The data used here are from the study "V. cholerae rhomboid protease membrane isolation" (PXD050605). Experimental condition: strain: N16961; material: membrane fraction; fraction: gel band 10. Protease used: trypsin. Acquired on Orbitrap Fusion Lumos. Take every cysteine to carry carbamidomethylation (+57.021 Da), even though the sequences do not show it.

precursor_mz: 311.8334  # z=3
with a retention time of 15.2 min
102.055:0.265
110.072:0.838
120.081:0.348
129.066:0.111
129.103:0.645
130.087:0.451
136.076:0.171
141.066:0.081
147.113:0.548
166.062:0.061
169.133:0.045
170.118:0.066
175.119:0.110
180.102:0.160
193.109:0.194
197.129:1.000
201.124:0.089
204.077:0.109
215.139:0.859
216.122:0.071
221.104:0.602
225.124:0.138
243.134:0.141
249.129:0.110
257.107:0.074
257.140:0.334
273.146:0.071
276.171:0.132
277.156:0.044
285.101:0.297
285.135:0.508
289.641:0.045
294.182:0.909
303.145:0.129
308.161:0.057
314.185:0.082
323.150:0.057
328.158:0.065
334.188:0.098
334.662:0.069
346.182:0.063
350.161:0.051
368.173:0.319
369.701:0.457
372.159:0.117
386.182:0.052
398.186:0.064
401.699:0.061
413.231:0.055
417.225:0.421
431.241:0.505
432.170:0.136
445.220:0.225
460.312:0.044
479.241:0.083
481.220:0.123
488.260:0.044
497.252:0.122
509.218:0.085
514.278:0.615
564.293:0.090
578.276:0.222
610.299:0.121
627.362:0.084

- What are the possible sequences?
  IELM[Oxidation]HFK
Estimated probability: 0.99

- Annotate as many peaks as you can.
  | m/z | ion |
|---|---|
| 294.182 | y2 |
| 215.139 | a2 |
| 110.072 | imm(H) |
| 129.103 | y1-H2O |
| 514.278 | y4-CH4SO |
| 147.113 | y1 |
| 431.241 | y3 |
| 130.087 | y1-NH3 |
| 120.081 | imm(F) |
| 102.055 | imm(E) |
| 578.276 | y4 |
| 243.134 | b2 |
| 225.124 | b2-H2O |
| 432.170 | int M[Oxidation]HF |
| 276.171 | y2-H2O |
| 627.362 | y5-CH4SO |
| 314.185 | y5-CH4SO^2 |
| 216.122 | y3^2 |
| 398.186 | int LM[Oxidation]H |
| 346.182 | y5^2 |
| 401.699 | y6-H2O^2 |
| 413.231 | y3-H2O |
| 289.641 | y4^2 |
| 277.156 | y2-NH3 |

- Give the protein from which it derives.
  Protein phosphatase CheZ (cheZ, A5F6J8), residues 123 to 129.

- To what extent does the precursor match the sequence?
  The theoretical m/z is 311.8336, which gives an error of -0.6 ppm.

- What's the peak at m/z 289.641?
  m/z 289.641 is assigned as y4^2, that is, the last 4 residues (MHFK), charge 2+.